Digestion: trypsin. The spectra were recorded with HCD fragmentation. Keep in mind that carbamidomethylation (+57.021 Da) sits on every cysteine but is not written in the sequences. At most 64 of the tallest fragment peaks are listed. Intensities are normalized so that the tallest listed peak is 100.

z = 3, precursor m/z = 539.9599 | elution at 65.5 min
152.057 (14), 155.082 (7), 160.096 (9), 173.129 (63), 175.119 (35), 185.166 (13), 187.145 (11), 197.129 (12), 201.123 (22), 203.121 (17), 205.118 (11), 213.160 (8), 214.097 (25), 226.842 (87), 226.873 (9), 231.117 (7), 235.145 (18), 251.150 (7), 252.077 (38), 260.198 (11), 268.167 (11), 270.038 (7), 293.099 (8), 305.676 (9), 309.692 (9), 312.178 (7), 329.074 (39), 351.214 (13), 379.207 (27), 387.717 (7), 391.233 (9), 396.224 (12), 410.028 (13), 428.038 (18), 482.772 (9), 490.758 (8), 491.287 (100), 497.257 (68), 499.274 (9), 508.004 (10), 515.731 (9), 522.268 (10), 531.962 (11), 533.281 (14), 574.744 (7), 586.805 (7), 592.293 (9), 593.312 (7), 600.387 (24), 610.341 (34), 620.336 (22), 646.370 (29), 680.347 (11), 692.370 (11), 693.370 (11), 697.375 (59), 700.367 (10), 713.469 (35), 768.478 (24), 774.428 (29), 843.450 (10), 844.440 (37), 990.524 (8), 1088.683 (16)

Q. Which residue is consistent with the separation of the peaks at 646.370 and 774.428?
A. The peaks are 128.058 apart, matching glutamine (Q) with residue mass 128.059.

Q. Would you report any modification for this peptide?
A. Modifications to report: none.

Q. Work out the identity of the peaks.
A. 175.119 [y1 +R]; 312.178 [y2 +H]; 497.257 [y4 +GQ]; 610.341 [y5 +L]; 305.676 [y5^2]; 697.375 [y6 +S]; 844.440 [y7 +F]; 620.336 [y11^2]; 379.207 [b4]; 533.281 [b6 +PG]; 646.370 [b7 +L]; 774.428 [b8 +Q]; 387.717 [b8^2]; 593.312 [y5-NH3]; 680.347 [y6-NH3]; 990.524 [b10-H2O]; 351.214 [a4]; 268.167 [int PGL]; 396.224 [int PGLQ]

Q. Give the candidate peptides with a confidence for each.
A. GALHPGLQFSLGQHR
Probability correct: 0.99

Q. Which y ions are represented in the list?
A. y1, y2, y4, y5, y6, y7 and y11.

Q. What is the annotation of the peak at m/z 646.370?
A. Peak m/z 646.370 -> b7: the first 7 residues (GALHPGL), charge 1+.